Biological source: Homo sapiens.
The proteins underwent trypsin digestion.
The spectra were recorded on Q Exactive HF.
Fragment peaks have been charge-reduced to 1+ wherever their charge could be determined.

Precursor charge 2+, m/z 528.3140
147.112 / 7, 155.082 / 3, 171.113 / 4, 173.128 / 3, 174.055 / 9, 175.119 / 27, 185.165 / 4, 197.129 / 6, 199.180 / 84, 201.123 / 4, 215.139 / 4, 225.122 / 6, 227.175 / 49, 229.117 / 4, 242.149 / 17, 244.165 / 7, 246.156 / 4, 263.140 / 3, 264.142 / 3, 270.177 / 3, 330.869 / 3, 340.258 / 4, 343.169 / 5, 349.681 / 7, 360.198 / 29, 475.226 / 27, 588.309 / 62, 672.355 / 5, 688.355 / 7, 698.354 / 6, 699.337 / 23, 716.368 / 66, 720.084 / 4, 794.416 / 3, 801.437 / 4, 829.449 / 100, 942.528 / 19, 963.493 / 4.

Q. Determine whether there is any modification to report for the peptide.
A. No, none.

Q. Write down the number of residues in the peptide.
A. Length: 9 residues.

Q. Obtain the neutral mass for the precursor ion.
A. (m/z − 1.00728) × 2 = 1054.613 Da.

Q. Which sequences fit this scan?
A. {"ILLQIDNAR": "very strong"}

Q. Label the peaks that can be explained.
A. 175.12 = y_1; 246.16 = y_2; 360.20 = y_3; 475.23 = y_4; 588.31 = y_5; 716.37 = y_6; 829.45 = y_7; 942.53 = y_8; 227.18 = b_2; 340.26 = b_3; 343.17 = y_3-17; 698.35 = y_6-18; 699.34 = y_6-17; 349.68 = y_6-18^2; 199.18 = a_2; 201.12 = int ID-28; 229.12 = int ID; 242.15 = int LQ

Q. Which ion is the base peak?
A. The signal at m/z 829.449 is annotated y_7: the last 7 residues (LQIDNAR), charge 1+.

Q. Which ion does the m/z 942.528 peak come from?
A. The peak at m/z 942.528 is the ion y_8, which here means the last 8 residues (LLQIDNAR), charge 1+.

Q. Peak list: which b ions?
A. b2 and b3.